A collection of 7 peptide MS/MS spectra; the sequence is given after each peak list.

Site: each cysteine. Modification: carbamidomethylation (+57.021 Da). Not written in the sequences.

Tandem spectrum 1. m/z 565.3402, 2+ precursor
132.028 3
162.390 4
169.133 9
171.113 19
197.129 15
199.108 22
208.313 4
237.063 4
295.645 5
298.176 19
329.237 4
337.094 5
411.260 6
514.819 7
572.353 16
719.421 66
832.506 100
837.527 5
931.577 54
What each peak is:
m/z 572.35: y5
m/z 719.42: y6
m/z 832.51: y7
m/z 931.58: y8
m/z 514.82: y9 2+
m/z 199.11: b2
m/z 298.18: b3
m/z 411.26: b4
m/z 171.11: a2
m/z 169.13: int(PV-CO)
m/z 197.13: int(PV)
Proposed peptide: TPVLFNLVAR
Confidence: confident
Modified residues: none
Mass error: +0.3 ppm
Backbone bonds with an ion: 5 of 9
Residues whose order the peaks leave open: N6-R10

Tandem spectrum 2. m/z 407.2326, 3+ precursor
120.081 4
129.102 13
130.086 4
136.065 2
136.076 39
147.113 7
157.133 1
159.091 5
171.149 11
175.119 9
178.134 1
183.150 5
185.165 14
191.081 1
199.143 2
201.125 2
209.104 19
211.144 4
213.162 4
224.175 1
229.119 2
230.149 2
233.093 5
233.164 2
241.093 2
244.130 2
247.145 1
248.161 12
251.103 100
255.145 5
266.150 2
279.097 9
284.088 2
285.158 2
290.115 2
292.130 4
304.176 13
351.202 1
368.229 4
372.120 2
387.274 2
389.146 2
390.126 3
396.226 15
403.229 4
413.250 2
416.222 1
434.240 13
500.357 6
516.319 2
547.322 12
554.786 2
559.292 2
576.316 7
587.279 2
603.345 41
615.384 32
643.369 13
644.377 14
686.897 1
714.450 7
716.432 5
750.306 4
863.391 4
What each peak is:
m/z 147.11: y1
m/z 248.16: y2
m/z 434.24: y3
m/z 547.32: y4
m/z 644.38: y5
m/z 413.25: b4
m/z 576.32: b5
m/z 129.10: y1-H2O
m/z 130.09: y1-NH3
m/z 230.15: y2-H2O
m/z 224.18: b2-H2O
m/z 396.23: b4-NH3
m/z 559.29: b5-NH3
m/z 285.16: int(IGN)
m/z 136.08: imm. Y
m/z 159.09: imm. W
Proposed peptide: KIGNYPLWTK
Confidence: confident
Modified residues: none
Mass error: -0.1 ppm
Backbone bonds with an ion: 6 of 9
Residues whose order the peaks leave open: K1-N4

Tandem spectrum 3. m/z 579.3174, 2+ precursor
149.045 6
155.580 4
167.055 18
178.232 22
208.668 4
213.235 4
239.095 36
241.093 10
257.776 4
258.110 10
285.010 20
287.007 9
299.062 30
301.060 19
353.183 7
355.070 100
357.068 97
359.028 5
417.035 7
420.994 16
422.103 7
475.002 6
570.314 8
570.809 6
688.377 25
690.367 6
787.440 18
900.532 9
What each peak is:
m/z 688.38: y6
m/z 787.44: y7
m/z 900.53: y8
m/z 258.11: b2
m/z 353.18: b3-H2O
m/z 570.31: prec-H2O 2+
m/z 570.81: prec-NH3 2+
Proposed peptide: EQLVNSPSRK
Confidence: fairly confident
Modified residues: none
Mass error: +0.2 ppm
Backbone bonds with an ion: 3 of 9
Residues whose order the peaks leave open: E1-Q2, N5-K10

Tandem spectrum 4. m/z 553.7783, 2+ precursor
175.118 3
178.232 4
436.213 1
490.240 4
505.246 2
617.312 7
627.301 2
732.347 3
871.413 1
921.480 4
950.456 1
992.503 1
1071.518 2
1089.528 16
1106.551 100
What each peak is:
m/z 175.12: y1
m/z 617.31: y5
m/z 732.35: y6
m/z 490.24: b4
m/z 627.30: b5
m/z 871.41: y7-NH3
m/z 436.21: y7-NH3 2+
m/z 1106.55: prec
Proposed peptide: AFRDHFASR
Confidence: fairly confident
Modified residues: none
Mass error: +0.3 ppm
Backbone bonds with an ion: 4 of 8
Residues whose order the peaks leave open: A1-R3, F6-S8

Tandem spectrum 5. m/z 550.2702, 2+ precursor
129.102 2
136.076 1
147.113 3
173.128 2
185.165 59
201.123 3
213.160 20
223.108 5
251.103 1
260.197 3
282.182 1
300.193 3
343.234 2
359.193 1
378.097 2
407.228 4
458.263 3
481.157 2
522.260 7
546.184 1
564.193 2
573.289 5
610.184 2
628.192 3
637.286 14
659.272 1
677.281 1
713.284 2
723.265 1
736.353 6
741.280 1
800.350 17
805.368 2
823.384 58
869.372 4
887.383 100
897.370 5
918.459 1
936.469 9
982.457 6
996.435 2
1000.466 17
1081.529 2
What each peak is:
m/z 147.11: y1
m/z 260.20: y2
m/z 407.23: y3
m/z 522.26: y4
m/z 637.29: y5
m/z 800.35: y6
m/z 887.38: y7
m/z 1000.47: y8
m/z 213.16: b2
m/z 300.19: b3
m/z 129.10: y1-H2O
m/z 343.23: y3-CH4SO
m/z 458.26: y4-CH4SO
m/z 573.29: y5-CH4SO
m/z 736.35: y6-CH4SO
m/z 823.38: y7-CH4SO
m/z 869.37: y7-H2O
m/z 936.47: y8-CH4SO
m/z 982.46: y8-H2O
m/z 282.18: b3-H2O
m/z 185.17: a2
m/z 173.13: int(LS-CO)
m/z 201.12: int(LS)
m/z 223.11: int(SY-CO)
m/z 251.10: int(SY)
m/z 378.10: int(DDM(ox))
m/z 481.16: int(SYDD)
m/z 136.08: imm. Y
Proposed peptide: VLSYDDM(ox)LK
Confidence: confident
Modified residues: oxidation on M7
Mass error: -0.8 ppm
Backbone bonds with an ion: 8 of 8
Residues whose order the peaks leave open: none

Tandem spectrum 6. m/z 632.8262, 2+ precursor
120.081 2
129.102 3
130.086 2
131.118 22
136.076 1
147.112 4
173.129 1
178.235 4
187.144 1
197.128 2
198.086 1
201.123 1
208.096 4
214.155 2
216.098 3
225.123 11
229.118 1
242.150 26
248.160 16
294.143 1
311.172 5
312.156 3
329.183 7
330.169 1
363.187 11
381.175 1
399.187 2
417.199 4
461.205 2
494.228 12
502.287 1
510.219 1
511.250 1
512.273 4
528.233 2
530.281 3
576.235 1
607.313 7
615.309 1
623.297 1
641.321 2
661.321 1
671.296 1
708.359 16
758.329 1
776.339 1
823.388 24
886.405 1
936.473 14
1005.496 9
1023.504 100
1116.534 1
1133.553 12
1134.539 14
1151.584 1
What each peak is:
m/z 147.11: y1
m/z 248.16: y2
m/z 363.19: y3
m/z 494.23: y4
m/z 607.31: y5
m/z 708.36: y6
m/z 823.39: y7
m/z 936.47: y8
m/z 1023.50: y9
m/z 242.15: b2
m/z 329.18: b3
m/z 129.10: y1-H2O
m/z 130.09: y1-NH3
m/z 1005.50: y9-H2O
m/z 1133.55: y10-H2O
m/z 1134.54: y10-NH3
m/z 225.12: b2-NH3
m/z 311.17: b3-H2O
m/z 312.16: b3-NH3
m/z 214.16: a2
m/z 173.13: int(SL-CO)
m/z 198.09: int(QS-H2O)
m/z 201.12: int(SL)
m/z 216.10: int(QS)
m/z 229.12: int(LD)
m/z 330.17: int(LDT)
m/z 417.20: int(SLDT)
m/z 461.21: int(DTLM)
Proposed peptide: LQSLDTLMDTK
Confidence: confident
Modified residues: none
Mass error: -0.2 ppm
Backbone bonds with an ion: 9 of 10
Residues whose order the peaks leave open: L1-Q2

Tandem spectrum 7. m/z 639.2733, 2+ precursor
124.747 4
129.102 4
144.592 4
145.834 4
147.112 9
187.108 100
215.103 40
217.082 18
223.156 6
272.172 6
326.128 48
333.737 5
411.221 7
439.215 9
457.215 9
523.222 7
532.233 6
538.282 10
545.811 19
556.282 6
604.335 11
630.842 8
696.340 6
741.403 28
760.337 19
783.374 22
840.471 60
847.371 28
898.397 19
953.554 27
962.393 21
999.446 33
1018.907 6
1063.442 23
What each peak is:
m/z 147.11: y1
m/z 457.22: y3
m/z 556.28: y4
m/z 760.34: y6
m/z 847.37: y7
m/z 962.39: y8
m/z 1063.44: y9
m/z 532.23: y9 2+
m/z 215.10: b2
m/z 129.10: y1-H2O
m/z 696.34: y6-CH4SO
m/z 783.37: y7-CH4SO
m/z 898.40: y8-CH4SO
m/z 999.45: y9-CH4SO
m/z 523.22: y9-H2O 2+
m/z 187.11: a2
m/z 217.08: int(TD)
Proposed peptide: DVTDSGM(ox)VM(ox)YK
Confidence: confident
Modified residues: oxidation on M7 and oxidation on M9
Mass error: +0.4 ppm
Backbone bonds with an ion: 7 of 10
Residues whose order the peaks leave open: D1-V2, G6-M7, M9-Y10

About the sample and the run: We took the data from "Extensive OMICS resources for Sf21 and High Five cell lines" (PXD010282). Species listed for the study: Spodoptera frugiperda and Trichoplusia ni. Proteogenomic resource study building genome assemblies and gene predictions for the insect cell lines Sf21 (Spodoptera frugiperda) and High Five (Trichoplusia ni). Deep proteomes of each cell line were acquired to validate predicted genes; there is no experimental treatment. Cleavage enzyme: trypsin. Peaks come from MaxQuant's processed lists, in which most multiply charged fragments are given as 1+.